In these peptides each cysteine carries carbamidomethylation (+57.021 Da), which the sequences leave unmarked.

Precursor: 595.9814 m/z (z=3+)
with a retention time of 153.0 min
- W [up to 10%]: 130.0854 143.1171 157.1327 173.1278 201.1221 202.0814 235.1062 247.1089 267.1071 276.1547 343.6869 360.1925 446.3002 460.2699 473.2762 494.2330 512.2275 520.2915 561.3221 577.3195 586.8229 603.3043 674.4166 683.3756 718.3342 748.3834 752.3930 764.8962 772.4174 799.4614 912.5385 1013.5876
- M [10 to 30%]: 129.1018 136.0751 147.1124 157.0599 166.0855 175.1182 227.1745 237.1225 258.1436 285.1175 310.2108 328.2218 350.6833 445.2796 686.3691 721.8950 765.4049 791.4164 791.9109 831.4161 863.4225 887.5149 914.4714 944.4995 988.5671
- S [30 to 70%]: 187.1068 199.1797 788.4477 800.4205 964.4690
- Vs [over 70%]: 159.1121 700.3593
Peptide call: SVAYTNHTLLPEALEK
Match confidence: confident
Modifications: none
Elemental formula: C80H128N20O26
Calculated monoisotopic mass: 1784.9309 Da
Precursor mass error: -4.8 ppm
Intensity explained: 36%
Backbone bonds with an ion: 10 of 15
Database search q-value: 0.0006
Order not fixed by the main ion series: S1-V2, T5-H7, P11-E12, A13-L14
What each peak is:
129.10 → y1-18
130.09 → y1-17
136.08 → imm. Y
147.11 → y1
159.11 → a2
187.11 → b2
258.14 → b3
276.15 → y2
343.69 → y6^2
460.27 → y4
683.38 → y12^2
686.37 → y6
764.90 → y13^2
765.40 → y13^2 iso1
791.42 → y14-18^2
791.91 → y14-17^2
799.46 → y7
800.42 → y14^2
912.54 → y8
1013.59 → y9
Likely co-fragmented peptide: LLTYPELADR (2+, m/z 595.82): y1 175.12, b2 227.17, b3 328.22, y5 603.30, y6 700.36, y7 863.42, y8 964.47

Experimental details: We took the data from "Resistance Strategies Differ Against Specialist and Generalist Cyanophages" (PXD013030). Sample conditions: organism: Synechococcus; treatment: cyanophage infection. Enzymatic digestion was performed using trypsin. Instrument: Q Exactive; fragmentation: HCD.